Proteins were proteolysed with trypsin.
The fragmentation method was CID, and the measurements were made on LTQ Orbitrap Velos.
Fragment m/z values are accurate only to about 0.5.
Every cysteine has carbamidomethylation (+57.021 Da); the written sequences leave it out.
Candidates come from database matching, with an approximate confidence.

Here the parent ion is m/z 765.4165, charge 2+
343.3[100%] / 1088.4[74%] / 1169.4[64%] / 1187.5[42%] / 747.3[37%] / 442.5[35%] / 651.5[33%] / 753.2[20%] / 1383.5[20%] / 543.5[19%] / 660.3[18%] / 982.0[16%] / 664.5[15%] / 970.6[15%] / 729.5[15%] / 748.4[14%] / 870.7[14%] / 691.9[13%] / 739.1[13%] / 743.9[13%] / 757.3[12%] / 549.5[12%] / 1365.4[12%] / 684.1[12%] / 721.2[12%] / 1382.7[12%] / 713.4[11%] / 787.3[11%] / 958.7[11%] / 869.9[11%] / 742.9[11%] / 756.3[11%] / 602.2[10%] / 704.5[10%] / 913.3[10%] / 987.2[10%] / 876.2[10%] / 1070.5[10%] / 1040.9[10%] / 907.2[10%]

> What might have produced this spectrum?
DITCGIVDLTVPVK (prob. 99%)

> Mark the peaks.
343.3: y3; 442.5: y4; 543.5: y5; 651.5: y12++; 660.3: b6; 756.3: prec-H2O++; 870.7: y8; 1040.9: y10; 1070.5: b10-H2O; 1088.4: b10; 1187.5: b11; 1383.5: b13

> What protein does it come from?
AA1-like domain-containing protein (HYQ45_000368, A0A8I3A3H7), residues 175 to 188 (not unique: other genes encoding it, 2).